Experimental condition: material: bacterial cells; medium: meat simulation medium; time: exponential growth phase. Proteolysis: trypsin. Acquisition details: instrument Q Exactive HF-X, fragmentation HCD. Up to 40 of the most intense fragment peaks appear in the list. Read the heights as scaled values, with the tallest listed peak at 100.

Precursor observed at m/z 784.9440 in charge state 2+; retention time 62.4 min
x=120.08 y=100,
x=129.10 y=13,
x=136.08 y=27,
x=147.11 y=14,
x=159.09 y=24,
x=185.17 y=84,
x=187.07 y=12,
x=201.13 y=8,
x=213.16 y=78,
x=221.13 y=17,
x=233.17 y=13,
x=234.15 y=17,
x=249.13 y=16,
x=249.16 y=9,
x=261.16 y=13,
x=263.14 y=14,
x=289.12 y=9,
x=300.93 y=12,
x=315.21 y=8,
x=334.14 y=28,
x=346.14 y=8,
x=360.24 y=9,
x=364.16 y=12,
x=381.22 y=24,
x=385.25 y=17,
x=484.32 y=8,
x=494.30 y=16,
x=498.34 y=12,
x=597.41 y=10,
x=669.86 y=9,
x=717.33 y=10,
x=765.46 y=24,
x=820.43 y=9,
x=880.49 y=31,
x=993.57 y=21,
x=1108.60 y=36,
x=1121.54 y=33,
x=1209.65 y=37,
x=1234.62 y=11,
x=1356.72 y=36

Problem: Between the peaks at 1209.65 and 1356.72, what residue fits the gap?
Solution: Taking the difference yields 147.07, in agreement with phenylalanine (F), residue mass 147.07.

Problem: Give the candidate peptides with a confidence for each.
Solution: VLFTDLDGTILFSK (99%)

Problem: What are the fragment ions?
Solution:
ion	m/z
immonium F	120.08
y1-H2O	129.10
y1	147.11
a2	185.17
b2	213.16
internal FT-CO	221.13
internal LF-CO	233.17
y2	234.15
internal FT	249.13
internal LF	261.16
internal FTD-H2O	346.14
b3	360.24
internal FTD	364.16
y3	381.22
internal GTIL	385.25
y4	494.30
y12-H2O++	669.86
y7	765.46
y8	880.49
y9	993.57
y10	1108.60
y11	1209.65
y12	1356.72
Probable co-eluting peptide: DAFLGSFLYEYSR/2 at m/z 784.38, with b2 187.07, b3 334.14, y5 717.33, y9 1121.54, y10 1234.62